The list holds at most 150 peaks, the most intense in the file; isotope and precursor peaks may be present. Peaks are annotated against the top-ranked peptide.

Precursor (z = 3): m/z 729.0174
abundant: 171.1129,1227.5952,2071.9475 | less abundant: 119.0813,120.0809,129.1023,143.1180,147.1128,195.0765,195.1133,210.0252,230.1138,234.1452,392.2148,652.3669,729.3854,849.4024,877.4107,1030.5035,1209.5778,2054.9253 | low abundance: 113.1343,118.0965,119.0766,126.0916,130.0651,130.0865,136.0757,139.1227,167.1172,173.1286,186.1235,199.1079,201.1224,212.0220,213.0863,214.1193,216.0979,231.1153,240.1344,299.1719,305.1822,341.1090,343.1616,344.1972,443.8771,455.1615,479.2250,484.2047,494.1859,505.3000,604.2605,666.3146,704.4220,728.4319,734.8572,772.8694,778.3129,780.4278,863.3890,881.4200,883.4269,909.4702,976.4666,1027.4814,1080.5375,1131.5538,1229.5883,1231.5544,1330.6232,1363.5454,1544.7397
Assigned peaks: 147.1128: y1 +K, 234.1452: y2 +S, 305.1822: y3 +A, 392.2148: y4 +S, 505.3000: y5 +I, 652.3669: y6 +F, 780.4278: y7 +Q, 909.4702: y8 +E, 1080.5375: y10 +GN, 1209.5778: y11 +E, 2071.9475: y19, 171.1129: b2 +LG, 877.4107: b8, 976.4666: b9 +V, 129.1023: y1-H2O, 130.0865: y1-NH3, 2054.9253: y19-NH3, 1027.4814: y19-H2O(2+), 143.1180: a2, 343.1616: internal DNI, 494.1859: internal E[+21.9819]DNI, 120.0809: imm(F)
Top hit: LGEDNINVVEGNEQFISASK and a sodium ion in place of a proton (+21.982 Da), position not fixed by the fragments
Confidence in the match: very likely
From protein: Serine protease 1 (PRSS1, P00760)
Position in protein: 73-92
Observed mass: 2184.030 Da

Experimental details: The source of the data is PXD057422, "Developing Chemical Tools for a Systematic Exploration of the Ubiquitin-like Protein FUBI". Organism of origin: Homo sapiens. Conditions of this sample: strain: HEK293T; material: cell lysate pulldown; extract: neutravidin affinity pulldown. Cleaved with trypsin. Data were collected on Orbitrap Exploris 480. Processing: isotope clusters collapsed and converted to charge 1; other peaks left as measured.